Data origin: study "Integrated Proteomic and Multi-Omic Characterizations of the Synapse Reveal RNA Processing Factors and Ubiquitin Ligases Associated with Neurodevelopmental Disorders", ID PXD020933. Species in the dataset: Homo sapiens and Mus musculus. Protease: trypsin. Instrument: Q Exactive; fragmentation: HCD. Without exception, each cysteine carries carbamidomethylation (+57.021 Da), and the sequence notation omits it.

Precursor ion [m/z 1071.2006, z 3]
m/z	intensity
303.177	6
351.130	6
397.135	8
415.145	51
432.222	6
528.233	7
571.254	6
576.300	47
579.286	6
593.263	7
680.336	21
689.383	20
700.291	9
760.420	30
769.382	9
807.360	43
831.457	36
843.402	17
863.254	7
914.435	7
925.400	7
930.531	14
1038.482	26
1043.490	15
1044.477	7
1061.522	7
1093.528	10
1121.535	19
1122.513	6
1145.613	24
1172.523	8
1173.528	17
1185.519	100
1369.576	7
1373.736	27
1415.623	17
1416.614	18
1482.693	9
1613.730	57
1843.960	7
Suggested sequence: no peptide assigned
Measured neutral mass: 3210.580 Da